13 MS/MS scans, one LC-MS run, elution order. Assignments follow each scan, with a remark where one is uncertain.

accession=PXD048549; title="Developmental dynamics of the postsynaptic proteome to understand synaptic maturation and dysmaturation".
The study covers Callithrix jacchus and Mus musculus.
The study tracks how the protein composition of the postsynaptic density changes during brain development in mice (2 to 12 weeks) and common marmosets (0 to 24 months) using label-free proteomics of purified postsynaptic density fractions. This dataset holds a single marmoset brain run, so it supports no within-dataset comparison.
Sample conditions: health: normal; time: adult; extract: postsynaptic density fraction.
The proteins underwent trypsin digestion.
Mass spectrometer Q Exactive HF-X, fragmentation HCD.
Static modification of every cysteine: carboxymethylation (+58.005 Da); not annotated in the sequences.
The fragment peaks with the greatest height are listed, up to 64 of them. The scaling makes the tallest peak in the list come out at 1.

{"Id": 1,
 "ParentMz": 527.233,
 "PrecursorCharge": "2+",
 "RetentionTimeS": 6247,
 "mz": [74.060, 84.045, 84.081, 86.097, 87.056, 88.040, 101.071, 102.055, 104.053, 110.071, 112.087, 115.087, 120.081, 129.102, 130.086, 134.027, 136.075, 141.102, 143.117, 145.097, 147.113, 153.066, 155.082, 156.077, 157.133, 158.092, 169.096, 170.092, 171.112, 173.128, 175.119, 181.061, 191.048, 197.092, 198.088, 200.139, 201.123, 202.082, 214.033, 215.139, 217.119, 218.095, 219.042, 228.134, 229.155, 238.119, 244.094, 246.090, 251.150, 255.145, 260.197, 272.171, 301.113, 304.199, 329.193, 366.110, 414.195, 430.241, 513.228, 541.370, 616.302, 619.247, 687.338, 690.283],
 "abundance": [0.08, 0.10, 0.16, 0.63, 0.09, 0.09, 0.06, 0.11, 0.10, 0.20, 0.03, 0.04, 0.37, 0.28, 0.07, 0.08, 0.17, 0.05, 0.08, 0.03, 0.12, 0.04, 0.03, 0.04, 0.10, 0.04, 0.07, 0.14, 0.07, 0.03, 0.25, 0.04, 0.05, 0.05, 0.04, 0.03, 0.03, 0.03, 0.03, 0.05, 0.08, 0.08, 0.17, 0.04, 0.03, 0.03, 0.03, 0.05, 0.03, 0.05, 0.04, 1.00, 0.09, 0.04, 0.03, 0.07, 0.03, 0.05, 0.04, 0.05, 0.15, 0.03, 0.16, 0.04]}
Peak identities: imm. T (74.060); imm. E-H2O (84.045); imm. E (102.055); imm. R-NH3 (112.087); imm. F (120.081); a1+ (134.027); y1-NH3+ (158.092); y1+ (175.119); a2+ (191.048); b2+ (219.042); y2-NH3+ (255.145); y2+ (272.171); y3+ (329.193); b3+ (366.110); y4+ (430.241); y6+ (616.302); y7+ (687.338)
Match: CGFAGETGPR as its M+1 isotope
Assignment confidence: fairly confident
Monoisotopic mass: 1051.4393 Da

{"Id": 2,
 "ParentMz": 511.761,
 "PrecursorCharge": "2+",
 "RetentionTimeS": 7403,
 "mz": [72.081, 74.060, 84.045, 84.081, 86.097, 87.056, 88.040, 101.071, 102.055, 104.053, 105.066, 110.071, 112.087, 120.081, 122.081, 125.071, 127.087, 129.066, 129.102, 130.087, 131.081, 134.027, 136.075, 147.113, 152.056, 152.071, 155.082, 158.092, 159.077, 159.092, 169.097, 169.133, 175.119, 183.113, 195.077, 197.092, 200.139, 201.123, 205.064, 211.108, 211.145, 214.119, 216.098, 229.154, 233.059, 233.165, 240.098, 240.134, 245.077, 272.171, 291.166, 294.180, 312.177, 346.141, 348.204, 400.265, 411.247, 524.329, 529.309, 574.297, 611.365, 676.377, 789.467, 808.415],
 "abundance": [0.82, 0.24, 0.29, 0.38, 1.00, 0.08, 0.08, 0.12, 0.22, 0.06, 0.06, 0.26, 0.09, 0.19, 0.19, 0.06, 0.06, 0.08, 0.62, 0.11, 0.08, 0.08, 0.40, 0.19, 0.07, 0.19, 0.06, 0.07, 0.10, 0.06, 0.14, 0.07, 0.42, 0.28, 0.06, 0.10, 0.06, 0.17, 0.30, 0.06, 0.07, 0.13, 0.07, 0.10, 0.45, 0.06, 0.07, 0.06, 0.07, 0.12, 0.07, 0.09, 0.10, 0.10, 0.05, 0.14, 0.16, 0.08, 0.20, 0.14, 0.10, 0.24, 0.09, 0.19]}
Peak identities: imm. E-H2O (84.045); imm. K-NH3 (84.081); imm. L/I (86.097); imm. E (102.055); imm. R-NH3 (112.087); imm. F (120.081); a1+ (134.027); y1-NH3+ (158.092); y1+ (175.119); a2+ (205.064); b2+ (233.059); y2+ (272.171); b3+ (346.141); y3+ (400.265); y4+ (529.309); y5+ (676.377); y6+ (789.467)
Match: CALFEKPR as its M+1 isotope
Assignment confidence: confident
Monoisotopic mass: 1020.5063 Da

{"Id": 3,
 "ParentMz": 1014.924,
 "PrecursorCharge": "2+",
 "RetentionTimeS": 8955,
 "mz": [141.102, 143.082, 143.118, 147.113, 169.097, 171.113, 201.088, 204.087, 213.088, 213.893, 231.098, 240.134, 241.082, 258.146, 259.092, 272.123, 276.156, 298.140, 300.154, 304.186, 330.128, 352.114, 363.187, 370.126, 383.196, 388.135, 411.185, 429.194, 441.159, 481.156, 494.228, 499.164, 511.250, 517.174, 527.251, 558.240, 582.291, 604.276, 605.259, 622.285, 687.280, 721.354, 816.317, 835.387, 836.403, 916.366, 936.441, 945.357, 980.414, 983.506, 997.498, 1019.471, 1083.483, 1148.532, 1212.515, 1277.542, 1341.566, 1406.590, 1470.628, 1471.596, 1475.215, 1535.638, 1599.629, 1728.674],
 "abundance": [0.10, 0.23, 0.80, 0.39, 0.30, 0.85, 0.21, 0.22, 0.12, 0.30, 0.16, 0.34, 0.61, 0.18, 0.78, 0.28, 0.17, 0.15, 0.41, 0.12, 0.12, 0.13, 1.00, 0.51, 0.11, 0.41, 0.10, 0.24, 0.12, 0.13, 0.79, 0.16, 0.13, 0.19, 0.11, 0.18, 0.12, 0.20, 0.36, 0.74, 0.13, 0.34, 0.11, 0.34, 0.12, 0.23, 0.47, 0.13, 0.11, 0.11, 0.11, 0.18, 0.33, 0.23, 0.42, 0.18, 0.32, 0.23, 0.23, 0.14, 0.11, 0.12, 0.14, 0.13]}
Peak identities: a2+ (143.118); y1+ (147.113); b2+ (171.113); EE-CO internal (231.098); EE-H2O internal (241.082); y2-H2O+ (258.146); EE internal (259.092); y2+ (276.156); b3+ (300.154); y3+ (363.187); EEE-H2O internal (370.126); EEE internal (388.135); b4-H2O+ (411.185); b4+ (429.194); y4+ (494.228); EEEE internal (517.174); b5+ (558.240); y5-H2O+ (604.276); y5-NH3+ (605.259); y5+ (622.285); b6+ (687.280); y6+ (721.354); b7+ (816.317); y7+ (835.387); y8+ (936.441); b8+ (945.357); y9+ (1083.483); y10+ (1212.515); y11+ (1341.566); b12+ (1406.590); y12+ (1470.628); y13+ (1599.629); y14+ (1728.674)
Match: AVEEEEEEM(ox)TNVQMSEK as its M+1 isotope
Assignment confidence: confident
Monoisotopic mass: 2026.8347 Da

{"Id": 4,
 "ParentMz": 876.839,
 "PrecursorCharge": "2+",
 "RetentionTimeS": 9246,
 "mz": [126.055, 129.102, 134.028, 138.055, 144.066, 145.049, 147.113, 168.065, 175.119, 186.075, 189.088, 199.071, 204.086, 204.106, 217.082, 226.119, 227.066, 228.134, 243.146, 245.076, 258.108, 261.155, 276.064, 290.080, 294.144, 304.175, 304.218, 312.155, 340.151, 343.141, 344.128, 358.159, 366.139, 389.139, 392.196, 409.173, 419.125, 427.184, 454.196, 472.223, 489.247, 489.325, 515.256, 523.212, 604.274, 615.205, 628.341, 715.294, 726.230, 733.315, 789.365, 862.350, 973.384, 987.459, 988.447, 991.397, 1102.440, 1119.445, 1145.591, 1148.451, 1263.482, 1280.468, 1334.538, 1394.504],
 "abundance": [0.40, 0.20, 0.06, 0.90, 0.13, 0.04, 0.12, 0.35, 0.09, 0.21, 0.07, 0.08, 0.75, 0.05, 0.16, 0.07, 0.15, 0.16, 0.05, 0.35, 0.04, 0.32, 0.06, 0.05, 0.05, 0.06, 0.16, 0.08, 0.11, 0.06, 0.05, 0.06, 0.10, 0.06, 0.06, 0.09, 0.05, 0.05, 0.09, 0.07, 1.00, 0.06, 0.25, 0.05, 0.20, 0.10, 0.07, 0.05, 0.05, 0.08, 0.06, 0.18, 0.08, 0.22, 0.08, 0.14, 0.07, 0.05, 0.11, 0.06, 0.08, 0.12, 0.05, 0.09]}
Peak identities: y1-H2O+ (129.102); y1+ (147.113); a2+ (217.082); b2-H2O+ (227.066); y2-H2O+ (243.146); b2+ (245.076); y2+ (261.155); b3-H2O+ (340.151); PMN internal (343.141); DPM internal (344.128); b3+ (358.159); y3+ (392.196); b4-H2O+ (454.196); y4-NH3+ (472.223); y4+ (489.247); y5+ (604.274); b5-H2O+ (615.205); y6-H2O+ (715.294); y6+ (733.315); y7+ (862.350); y8-H2O+ (973.384); y8+ (991.397); y9-NH3+ (1102.440); y9+ (1119.445); y10+ (1280.468); y11+ (1394.504)
Match: EDLNCQEEEDPMNK as its M+1 isotope
Assignment confidence: confident
Monoisotopic mass: 1750.6662 Da

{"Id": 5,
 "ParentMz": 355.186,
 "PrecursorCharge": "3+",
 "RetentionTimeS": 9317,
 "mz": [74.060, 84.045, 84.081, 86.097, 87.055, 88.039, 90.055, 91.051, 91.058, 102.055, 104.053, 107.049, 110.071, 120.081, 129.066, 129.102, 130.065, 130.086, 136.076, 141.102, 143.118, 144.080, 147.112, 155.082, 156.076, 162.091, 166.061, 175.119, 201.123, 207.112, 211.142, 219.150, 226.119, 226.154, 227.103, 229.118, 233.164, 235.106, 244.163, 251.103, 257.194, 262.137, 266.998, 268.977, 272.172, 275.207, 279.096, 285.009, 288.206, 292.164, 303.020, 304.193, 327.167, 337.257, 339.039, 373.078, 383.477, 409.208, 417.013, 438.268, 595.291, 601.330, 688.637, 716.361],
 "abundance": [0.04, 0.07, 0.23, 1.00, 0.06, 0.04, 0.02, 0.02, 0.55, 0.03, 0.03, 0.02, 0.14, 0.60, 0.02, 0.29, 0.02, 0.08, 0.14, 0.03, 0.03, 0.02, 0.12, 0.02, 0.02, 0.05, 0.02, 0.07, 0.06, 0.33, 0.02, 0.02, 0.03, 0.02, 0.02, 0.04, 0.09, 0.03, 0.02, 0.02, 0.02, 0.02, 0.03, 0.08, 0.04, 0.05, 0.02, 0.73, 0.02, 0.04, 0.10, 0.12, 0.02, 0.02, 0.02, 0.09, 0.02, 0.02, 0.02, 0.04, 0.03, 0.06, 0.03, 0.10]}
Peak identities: y1++ (74.060); imm. K-NH3 (84.081); imm. L/I (86.097); imm. D (88.039); imm. F (120.081); y1-H2O+ (129.102); y1-NH3+ (130.086); imm. Y (136.076); y1+ (147.112); ID-CO internal (201.123); a2+ (207.112); ID internal (229.118); b2+ (235.106); DY-CO internal (251.103); y2+ (275.207); DY internal (279.096); YK internal (292.164); y3+ (438.268); y4+ (601.330); y5+ (716.361)
Match: SFIDYYKK
Assignment confidence: fairly confident
Monoisotopic mass: 1062.5386 Da

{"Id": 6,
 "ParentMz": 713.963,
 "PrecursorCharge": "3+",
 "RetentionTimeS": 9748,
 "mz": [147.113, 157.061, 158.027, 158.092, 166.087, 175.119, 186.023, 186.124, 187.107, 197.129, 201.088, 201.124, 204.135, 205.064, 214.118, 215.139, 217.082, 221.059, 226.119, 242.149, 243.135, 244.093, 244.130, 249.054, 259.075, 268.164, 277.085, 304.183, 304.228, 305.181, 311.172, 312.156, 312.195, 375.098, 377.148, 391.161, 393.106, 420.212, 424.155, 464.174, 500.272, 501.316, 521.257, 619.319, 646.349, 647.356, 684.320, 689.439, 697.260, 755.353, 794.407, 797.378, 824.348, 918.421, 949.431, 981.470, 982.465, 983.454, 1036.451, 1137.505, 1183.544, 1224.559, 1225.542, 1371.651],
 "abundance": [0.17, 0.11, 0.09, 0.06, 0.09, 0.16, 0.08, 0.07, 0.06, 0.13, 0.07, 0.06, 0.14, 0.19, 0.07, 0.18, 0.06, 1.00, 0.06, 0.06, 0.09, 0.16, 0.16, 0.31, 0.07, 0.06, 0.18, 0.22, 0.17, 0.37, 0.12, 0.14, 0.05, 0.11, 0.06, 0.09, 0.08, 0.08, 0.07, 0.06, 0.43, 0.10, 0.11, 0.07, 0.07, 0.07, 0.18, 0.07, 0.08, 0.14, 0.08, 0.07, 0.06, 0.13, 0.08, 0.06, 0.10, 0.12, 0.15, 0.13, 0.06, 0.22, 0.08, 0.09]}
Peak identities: y1+ (147.113); y2-H2O+ (186.124); y2-NH3+ (187.107); y2+ (204.135); TD internal (217.082); a2+ (221.059); SGV-H2O internal (226.119); SGV internal (244.130); b2+ (249.054); M(ox)E-H2O internal (259.075); M(ox)E internal (277.085); y3+ (305.181); b4-H2O+ (375.098); SGVM(ox) internal (391.161); b4+ (393.106); y4+ (420.212); M(ox)EF internal (424.155); y5+ (521.257); y6+ (684.320); y7+ (755.353); y15++ (824.348); y9+ (949.431); y10+ (1036.451); y11+ (1137.505); y12+ (1224.559)
Match: SCSGVM(ox)EFSTSGHAYTDTGK as its M+1 isotope
Assignment confidence: confident
Monoisotopic mass: 2137.8568 Da

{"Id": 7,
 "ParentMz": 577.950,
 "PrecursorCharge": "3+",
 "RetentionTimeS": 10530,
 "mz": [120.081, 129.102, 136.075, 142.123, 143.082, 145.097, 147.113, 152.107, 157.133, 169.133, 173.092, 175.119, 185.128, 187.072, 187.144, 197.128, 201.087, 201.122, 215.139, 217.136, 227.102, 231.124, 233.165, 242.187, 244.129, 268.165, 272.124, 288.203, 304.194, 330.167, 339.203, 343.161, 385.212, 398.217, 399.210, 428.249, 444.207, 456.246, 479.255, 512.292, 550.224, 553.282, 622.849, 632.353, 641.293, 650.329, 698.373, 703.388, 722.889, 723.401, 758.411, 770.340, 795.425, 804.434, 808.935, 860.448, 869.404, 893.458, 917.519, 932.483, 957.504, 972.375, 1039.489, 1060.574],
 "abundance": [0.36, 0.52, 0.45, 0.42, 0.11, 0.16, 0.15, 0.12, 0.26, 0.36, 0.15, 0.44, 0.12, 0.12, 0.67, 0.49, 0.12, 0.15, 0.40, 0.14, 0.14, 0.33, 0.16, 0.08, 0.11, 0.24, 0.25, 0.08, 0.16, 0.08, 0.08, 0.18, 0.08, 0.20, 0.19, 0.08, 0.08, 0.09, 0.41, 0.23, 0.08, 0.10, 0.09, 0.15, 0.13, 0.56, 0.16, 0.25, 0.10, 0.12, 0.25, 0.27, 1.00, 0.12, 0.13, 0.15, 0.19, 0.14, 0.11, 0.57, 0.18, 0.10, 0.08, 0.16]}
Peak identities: imm. Y (136.075); y1+ (175.119); a2+ (187.144); b2-H2O+ (197.128); b2+ (215.139); b3+ (330.167); y3+ (399.210); y5+ (553.282); PEYPGP internal (641.293); y6+ (650.329); y9+ (1039.489)
Match: LTDLYSPEYPGPSHR
Assignment confidence: confident
Monoisotopic mass: 1730.8264 Da

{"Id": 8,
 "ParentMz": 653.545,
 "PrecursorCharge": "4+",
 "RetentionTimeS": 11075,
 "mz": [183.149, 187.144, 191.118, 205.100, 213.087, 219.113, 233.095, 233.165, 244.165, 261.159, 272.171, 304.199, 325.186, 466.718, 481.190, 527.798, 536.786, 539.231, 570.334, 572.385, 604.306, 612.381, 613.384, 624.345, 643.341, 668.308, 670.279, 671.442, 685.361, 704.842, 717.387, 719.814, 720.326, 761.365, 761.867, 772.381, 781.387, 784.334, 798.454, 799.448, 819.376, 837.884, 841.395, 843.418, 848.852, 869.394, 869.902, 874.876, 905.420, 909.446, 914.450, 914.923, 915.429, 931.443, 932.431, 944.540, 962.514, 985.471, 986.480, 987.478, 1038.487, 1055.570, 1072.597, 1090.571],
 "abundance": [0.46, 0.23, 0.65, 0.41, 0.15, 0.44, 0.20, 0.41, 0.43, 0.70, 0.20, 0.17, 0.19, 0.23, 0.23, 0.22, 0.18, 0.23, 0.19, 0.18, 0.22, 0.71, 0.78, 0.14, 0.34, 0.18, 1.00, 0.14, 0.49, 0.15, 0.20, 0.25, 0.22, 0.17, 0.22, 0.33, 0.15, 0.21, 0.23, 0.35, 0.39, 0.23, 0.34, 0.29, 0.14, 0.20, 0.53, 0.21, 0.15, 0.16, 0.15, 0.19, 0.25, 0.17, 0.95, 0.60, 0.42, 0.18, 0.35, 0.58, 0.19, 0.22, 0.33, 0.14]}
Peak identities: y2+ (244.165); b9++ (539.231); y6+ (643.341); b11++ (670.279); b12++ (719.814); y7+ (772.381); b13++ (784.334); b7+ (819.376); y8+ (843.418); b14++ (848.852); y9+ (914.450)
Match: RPSPHDEEEFDVEEAAEAQAEPK as its M+1 isotope
Assignment confidence: fairly confident
Monoisotopic mass: 2609.1518 Da

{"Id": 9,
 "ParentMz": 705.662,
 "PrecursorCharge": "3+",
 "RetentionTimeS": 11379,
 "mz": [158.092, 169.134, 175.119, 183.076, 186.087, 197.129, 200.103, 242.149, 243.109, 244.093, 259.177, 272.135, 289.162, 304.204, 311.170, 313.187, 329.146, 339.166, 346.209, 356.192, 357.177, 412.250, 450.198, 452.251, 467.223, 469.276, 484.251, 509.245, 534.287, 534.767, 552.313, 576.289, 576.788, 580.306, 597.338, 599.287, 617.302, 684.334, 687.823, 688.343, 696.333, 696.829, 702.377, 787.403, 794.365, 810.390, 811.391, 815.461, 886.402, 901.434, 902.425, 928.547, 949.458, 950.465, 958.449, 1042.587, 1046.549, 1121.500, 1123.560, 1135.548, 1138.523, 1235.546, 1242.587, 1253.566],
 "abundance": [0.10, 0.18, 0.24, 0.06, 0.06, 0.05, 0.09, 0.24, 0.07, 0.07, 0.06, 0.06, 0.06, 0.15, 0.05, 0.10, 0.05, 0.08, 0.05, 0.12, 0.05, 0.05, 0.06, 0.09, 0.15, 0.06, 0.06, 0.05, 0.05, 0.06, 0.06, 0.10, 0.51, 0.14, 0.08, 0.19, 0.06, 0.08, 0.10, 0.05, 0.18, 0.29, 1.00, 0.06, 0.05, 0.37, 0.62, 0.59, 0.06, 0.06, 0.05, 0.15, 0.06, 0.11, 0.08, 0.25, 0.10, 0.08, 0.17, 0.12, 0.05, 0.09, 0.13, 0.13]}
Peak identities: y1-NH3+ (158.092); y1+ (175.119); b2-NH3+ (183.076); b2+ (200.103); y2-H2O+ (272.135); b3+ (329.146); y5-H2O+ (599.287); y5+ (617.302); y7+ (787.403); y8+ (902.425); y16++ (958.449)
Match: AQELNELDYHDAVNVNDR
Assignment confidence: leaning

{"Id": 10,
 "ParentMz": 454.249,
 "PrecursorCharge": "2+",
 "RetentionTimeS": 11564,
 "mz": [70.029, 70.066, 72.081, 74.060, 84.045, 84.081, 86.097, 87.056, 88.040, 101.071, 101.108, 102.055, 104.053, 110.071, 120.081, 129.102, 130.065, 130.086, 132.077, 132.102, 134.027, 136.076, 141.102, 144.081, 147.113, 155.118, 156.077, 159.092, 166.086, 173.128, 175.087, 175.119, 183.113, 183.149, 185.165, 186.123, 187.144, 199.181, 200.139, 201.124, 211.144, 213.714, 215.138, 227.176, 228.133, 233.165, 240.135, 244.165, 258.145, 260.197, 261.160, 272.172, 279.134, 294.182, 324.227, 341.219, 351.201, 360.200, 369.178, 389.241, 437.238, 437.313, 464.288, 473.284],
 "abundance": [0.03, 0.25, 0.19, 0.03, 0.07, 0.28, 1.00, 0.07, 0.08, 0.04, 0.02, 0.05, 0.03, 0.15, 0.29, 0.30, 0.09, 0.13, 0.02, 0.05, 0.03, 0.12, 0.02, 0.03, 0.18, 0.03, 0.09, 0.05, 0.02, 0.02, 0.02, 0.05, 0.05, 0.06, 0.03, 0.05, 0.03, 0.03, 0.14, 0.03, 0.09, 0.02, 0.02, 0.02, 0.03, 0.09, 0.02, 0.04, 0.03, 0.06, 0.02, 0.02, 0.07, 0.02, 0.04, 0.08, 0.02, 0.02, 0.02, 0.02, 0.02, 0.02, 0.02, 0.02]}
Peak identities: imm. T (74.060); imm. K-NH3 (84.081); imm. L/I (86.097); a1+ (87.056); imm. D (88.040); imm. K (101.108); imm. F (120.081); y1+ (166.086); a2+ (200.139); b2+ (228.133); y2+ (294.182); y3+ (351.201); y4+ (464.288)
Match: NLTDLGKF
Assignment confidence: tentative

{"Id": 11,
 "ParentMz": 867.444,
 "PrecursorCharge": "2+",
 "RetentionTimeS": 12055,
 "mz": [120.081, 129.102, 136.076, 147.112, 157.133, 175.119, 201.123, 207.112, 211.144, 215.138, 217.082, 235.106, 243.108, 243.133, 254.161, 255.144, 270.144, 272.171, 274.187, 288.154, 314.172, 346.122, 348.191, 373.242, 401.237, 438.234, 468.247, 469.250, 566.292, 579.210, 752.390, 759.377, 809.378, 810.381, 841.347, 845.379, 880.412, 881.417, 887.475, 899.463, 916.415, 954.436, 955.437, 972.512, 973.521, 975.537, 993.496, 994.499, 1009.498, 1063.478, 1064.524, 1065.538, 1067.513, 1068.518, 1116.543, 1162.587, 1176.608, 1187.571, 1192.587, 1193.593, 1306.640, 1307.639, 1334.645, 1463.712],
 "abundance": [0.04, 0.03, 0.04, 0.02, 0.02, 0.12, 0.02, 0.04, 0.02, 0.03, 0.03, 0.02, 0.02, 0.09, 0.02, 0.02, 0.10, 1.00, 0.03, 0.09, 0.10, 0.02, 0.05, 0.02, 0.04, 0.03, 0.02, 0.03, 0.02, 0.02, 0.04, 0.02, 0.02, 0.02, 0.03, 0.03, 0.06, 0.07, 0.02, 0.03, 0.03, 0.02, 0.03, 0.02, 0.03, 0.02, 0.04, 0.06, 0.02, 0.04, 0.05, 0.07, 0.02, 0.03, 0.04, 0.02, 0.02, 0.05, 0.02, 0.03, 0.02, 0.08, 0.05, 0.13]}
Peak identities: imm. Y (136.076); y1+ (175.119); a2+ (215.138); b2+ (243.133); y2+ (274.187); b3+ (314.172); y4+ (566.292); y6+ (809.378); y6+ 13C (810.381); y7+ (880.412); y7+ 13C (881.417); y8+ (993.496); y8+ 13C (994.499); y9+ (1064.524); y10+ (1192.587); y10+ 13C (1193.593); y11+ (1306.640); y11+ 13C (1307.639)
Match: IEAINQAIANEYEVR as its M+1 isotope
Assignment confidence: tentative
Other candidates: IEAIN(deam)QAIANEYEVR [doubtful]

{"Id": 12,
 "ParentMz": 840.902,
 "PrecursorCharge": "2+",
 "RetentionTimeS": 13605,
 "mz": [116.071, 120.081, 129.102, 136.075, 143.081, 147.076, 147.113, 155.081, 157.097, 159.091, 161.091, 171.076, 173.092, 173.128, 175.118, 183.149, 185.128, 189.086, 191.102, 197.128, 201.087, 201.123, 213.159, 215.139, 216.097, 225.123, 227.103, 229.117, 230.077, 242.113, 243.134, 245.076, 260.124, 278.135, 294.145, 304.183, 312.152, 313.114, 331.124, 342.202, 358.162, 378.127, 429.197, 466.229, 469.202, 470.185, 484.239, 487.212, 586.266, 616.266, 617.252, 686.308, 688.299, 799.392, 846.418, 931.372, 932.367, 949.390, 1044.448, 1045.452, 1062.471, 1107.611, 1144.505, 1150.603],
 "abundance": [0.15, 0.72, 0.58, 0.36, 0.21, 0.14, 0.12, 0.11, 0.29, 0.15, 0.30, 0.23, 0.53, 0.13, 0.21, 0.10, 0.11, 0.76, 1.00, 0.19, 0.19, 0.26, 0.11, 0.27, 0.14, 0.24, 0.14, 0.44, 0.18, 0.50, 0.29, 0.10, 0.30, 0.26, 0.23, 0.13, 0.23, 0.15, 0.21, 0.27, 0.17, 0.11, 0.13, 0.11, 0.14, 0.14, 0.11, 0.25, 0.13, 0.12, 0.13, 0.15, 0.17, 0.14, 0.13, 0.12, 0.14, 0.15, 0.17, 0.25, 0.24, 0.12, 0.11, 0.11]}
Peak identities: imm. F (120.081); a2+ (129.102); b2+ (157.097); y2-H2O+ (173.092); y2+ (191.102); y3-H2O+ (260.124); y3+ (278.135); DNT-H2O internal (313.114); DNT internal (331.124); ELV internal (342.202); DEL internal (358.162); ADEL internal (429.197); b5-H2O+ (469.202); b5-NH3+ (470.185); b5+ (487.212); b6-H2O+ (616.266); b6-NH3+ (617.252); b7-NH3+ (688.299); b9-H2O+ (931.372); b9-NH3+ (932.367); b9+ (949.390); b10-NH3+ (1045.452); b10+ (1062.471); b11-NH3+ (1144.505)
Match: GVDNTFADELVELSTA
Assignment confidence: fairly confident
Monoisotopic mass: 1679.7890 Da

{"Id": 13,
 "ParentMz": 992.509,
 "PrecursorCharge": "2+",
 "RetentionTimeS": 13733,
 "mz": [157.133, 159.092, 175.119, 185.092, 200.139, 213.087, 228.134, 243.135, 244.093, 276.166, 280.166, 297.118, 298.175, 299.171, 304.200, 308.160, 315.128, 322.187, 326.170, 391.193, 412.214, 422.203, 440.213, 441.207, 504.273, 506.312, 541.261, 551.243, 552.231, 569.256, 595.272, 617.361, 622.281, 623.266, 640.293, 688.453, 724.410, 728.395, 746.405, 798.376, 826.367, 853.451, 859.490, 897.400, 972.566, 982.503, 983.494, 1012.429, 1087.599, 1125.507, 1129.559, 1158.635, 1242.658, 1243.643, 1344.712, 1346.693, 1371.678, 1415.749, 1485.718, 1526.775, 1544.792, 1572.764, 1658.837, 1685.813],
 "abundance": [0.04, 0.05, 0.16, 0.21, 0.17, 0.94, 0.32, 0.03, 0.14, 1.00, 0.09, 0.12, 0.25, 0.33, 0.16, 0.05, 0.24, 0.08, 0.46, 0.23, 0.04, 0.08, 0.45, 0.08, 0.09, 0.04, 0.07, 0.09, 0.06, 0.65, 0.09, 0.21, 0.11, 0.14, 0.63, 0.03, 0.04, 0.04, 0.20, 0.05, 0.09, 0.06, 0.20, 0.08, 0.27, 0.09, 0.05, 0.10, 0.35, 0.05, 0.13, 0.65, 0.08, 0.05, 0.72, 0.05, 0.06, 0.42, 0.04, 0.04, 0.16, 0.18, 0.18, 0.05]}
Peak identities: y1+ (175.119); a2+ (200.139); b2+ (228.134); b3+ (299.171); y2+ (322.187); y4+ (506.312); y6+ (724.410); y7+ (853.451); y8+ (982.503); p-H2O++ (983.494); y9+ (1129.559); y10+ (1242.658); y11+ (1371.678); y12+ (1485.718); y13+ (1572.764)
Match: NIAISNELFEEAFAIFR
Assignment confidence: fairly confident
Monoisotopic mass: 1983.0102 Da